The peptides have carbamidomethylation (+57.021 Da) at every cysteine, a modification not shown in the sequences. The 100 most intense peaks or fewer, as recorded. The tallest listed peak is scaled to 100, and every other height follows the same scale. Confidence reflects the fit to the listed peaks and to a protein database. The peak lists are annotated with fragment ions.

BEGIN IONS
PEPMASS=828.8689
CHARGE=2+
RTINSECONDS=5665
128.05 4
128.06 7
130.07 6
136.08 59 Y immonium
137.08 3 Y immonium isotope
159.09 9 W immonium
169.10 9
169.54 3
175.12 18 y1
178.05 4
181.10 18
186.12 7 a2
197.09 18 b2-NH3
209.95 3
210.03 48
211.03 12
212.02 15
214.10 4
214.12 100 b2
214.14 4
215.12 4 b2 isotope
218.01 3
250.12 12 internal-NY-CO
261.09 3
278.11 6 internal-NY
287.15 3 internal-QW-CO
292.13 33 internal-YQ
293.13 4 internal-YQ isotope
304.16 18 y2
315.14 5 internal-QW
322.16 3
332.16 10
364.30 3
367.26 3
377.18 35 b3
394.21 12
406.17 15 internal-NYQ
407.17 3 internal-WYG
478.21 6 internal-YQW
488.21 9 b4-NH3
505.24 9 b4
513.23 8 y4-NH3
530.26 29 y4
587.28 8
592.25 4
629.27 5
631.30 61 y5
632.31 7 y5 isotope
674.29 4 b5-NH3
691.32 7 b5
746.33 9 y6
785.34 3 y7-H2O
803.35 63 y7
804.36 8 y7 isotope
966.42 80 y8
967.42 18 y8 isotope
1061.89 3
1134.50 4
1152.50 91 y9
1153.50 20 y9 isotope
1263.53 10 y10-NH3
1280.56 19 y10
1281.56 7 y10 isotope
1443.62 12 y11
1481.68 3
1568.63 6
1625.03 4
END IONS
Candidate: VNYQWYGDTPEER, almost certain, 99%
Modified residues: none | Precursor error: +1.0 ppm | Share of listed intensity explained: 80% | Backbone bonds with an ion: 10 of 12 | From protein: Uncharacterized protein (LtaPh_3629800, A0A640KV11) | Position in protein: 247-259 | Taxon: Leishmania tarentolae | Measured neutral mass: 1655.723 Da | Order taken from the database: V1-N2, P10-E11

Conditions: The study covers Leishmania tarentolae and Trypanosoma cruzi cruzi. Digestion protease: trypsin. Acquisition details: instrument Q Exactive, fragmentation HCD.